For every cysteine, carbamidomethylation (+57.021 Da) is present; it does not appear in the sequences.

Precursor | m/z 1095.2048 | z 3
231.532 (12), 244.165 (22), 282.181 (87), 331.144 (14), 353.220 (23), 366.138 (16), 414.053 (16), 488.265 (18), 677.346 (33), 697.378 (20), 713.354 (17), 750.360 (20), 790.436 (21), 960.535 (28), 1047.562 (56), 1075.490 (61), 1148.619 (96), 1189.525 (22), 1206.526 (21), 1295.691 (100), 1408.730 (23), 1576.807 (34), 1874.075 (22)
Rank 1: KTTDEELEEMLESGNPAIFTSGIIDSQISK with an M+1 precursor
Match confidence: 0.85
Runners-up: none of these [0.15]
PTMs: none
Chemical formula: C140H228N34O54S
Calculated mass: 3281.5861 Da
Explained intensity: 64%
Cleavages seen: 8 of 29
Source protein: Syntaxin-3 (STX3, Q13277)
Species: Homo sapiens
Precursor neutral mass: 3282.593 Da (M+1 peak)
Residues the ladder does not order: K1-E9, L11-I18, G22-I23, D25-K30
Peak labels: 282.181 (internal-PAI), 677.346 (y6), 790.436 (y7), 960.535 (y9), 1047.562 (y10), 1075.490 (b9), 1148.619 (y11), 1206.526 (b10), 1295.691 (y12)

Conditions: Sample origin: Homo sapiens. The digestion used trypsin. The spectra were recorded with HCD fragmentation.